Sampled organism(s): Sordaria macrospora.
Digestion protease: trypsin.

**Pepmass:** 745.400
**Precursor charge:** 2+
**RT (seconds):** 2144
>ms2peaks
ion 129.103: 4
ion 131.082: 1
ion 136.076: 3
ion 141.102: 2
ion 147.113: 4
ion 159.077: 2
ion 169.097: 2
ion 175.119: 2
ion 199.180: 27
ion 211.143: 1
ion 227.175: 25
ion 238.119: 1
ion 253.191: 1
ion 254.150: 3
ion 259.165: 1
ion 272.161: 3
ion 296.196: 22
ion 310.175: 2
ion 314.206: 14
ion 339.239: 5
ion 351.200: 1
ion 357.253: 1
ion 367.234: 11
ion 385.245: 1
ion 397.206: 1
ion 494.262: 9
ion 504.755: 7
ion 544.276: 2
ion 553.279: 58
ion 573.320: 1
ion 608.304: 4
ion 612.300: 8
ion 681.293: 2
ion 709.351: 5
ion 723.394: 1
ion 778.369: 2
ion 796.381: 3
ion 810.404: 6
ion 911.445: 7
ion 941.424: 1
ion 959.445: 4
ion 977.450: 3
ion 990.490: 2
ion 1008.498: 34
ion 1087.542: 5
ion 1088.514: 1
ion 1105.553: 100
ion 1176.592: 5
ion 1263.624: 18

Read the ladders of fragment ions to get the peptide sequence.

Precursor at m/z 745.400 and 2+, hence neutral mass 1488.785 Da.

y ladder, starting at 19.018 for water plus a proton, read from the C-terminus:
y1 147.113: +128.095 = K
y2 310.175: +163.062 = Y
y3 397.206: +87.031 = S
y4 494.262: +97.056 = P
y5 608.304: +114.042 = N
y6 709.351: +101.047 = T
y7 810.404: +101.053 = T
y8 911.445: +101.041 = T
y9 1008.498: +97.053 = P
y10 1105.553: +97.055 = P
y11 1176.592: +71.039 = A
y12 1263.624: +87.032 = S
From: last y ion; to: whole peptide (MH+); difference: 226.17 = a gap consistent with L/I + L/I

b fragments, read from the N-terminus, starting with one proton (1.007):
b2 227.175: +226.168 = a gap consistent with L/I + L/I
b3 314.206: +87.031 = S
b4 385.245: +71.039 = A

Combined: <226.168>SAPPTTTNPSYK. These steps give only the mass of each gap.

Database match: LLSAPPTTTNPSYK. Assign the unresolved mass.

226.168 = LL (calculated 226.168)
Total: 1488.782 Da calculated, 1488.785 Da from the precursor.

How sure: very high
Matched peaks: 147.113 [y1] | 310.175 [y2] | 397.206 [y3] | 494.262 [y4] | 608.304 [y5] | 709.351 [y6] | 810.404 [y7] | 911.445 [y8] | 1008.498 [y9] | 504.755 [y9++] | 1105.553 [y10] | 553.279 [y10++] | 1176.592 [y11] | 1263.624 [y12] | 227.175 [b2] | 314.206 [b3] | 385.245 [b4] | 129.103 [y1-H2O] | 990.490 [y9-H2O] | 1087.542 [y10-H2O] | 1088.514 [y10-NH3] | 544.276 [y10-H2O++] | 296.196 [b3-H2O] | 367.234 [b4-H2O] | 199.180 [a2] | 131.082 [internal SA-CO] | 141.102 [internal AP-CO] | 159.077 [internal SA] | 169.097 [internal AP] | 254.150 [internal LSA-H2O] | 272.161 [internal LSA] | 612.300 [internal PPTTTN] | 136.076 [immonium Y]